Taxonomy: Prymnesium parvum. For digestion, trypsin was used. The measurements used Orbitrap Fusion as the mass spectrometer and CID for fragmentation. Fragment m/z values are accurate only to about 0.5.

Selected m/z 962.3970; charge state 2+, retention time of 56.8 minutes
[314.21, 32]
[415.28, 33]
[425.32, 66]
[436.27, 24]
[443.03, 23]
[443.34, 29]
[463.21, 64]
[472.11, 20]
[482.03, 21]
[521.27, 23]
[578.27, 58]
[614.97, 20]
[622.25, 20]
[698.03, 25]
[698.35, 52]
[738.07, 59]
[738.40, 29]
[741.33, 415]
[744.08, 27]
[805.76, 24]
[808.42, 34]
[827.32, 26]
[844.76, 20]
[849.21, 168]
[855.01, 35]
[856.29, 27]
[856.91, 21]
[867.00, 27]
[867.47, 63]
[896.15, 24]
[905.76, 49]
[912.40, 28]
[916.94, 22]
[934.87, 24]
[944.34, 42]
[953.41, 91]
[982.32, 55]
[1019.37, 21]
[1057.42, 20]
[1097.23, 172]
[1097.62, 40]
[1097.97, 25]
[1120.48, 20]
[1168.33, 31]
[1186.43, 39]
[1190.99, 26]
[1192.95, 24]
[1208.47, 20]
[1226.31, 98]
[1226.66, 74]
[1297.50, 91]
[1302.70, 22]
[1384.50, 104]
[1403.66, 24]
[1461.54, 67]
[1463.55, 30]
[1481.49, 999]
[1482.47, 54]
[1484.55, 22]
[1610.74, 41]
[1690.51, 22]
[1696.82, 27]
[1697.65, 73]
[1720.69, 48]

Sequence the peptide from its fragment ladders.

The neutral mass of the precursor (m/z 962.3970, 2+) is 1922.779 Da.

y series, C-terminal end first, starting from the mass of water plus a proton (19.018):
y ion 463.21: +444.19 = an open gap
y ion 578.27: +115.06 = D
y ion 738.40: +160.13 = C(+57.02)
y ion 867.47: +129.07 = E
y ion 982.32: +114.85 = D
y ion 1097.23: +114.91 = D
y ion 1226.31: +129.08 = E
y ion 1297.50: +71.19 = A
y ion 1384.50: +87.00 = S
y ion 1481.49: +96.99 = P
y ion 1697.65: +216.16 = a gap that fits D + T, or E + S (order open)
MH+ minus the last y ion: 226.14 = a gap that fits E + P, or L/I + L/I (order open)

Reading the b ions from the N-terminus, with a proton (1.007) as the start:
b ion 443.34: +442.33 = an open gap
b ion 698.35: +255.01 = a gap that fits R + V (order open)
b ion 827.32: +128.97 = E
b ion 1057.42: +230.10 = a gap that fits D + D, or E + T, or M + V (order open)
b ion 1186.43: +129.01 = E
b ion 1461.54: +275.11 = a gap that fits C(+57.02) + D, or F + K/Q, or K/Q + M(+15.99) (order open)
b ion 1720.69: +259.15 = a gap that fits C(+57.02) + V, or K/Q + M (order open)
Taking water and the last b ion from MH+ leaves 185.09 = a gap that fits A + N, or G + K/Q (order open)

Result: [gap 226.14][gap 216.16]PSAEDDEC(cam)D[gap 259.15][gap 185.09], incomplete where a mass is shown.

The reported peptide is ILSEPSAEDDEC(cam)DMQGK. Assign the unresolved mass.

226.14 Da is IL, whose residues add up to 226.168.
216.16 Da is SE, whose residues add up to 216.075.
259.15 Da is MQ, whose residues add up to 259.099.
185.09 Da is GK, whose residues add up to 185.116.
Total: 1922.787 Da calculated, 1922.779 Da from the precursor.

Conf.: 0.99
Ion assignments: {"y4": 463.21, "y5": 578.27, "y6": 738.40, "y7": 867.47, "y8": 982.32, "y9": 1097.23, "y10": 1226.31, "y11": 1297.50, "y12": 1384.50, "y13": 1481.49, "y13^2": 741.33, "y14^2": 805.76, "y15": 1697.65, "y15^2": 849.21, "b4": 443.34, "b7": 698.35, "b8": 827.32, "b10": 1057.42, "b11": 1186.43, "b13": 1461.54, "b15": 1720.69, "y10-H2O": 1208.47, "y13-H2O": 1463.55, "b4-H2O": 425.32, "a4": 415.28, "parent-H2O^2": 953.41, "y13+i": 1482.47}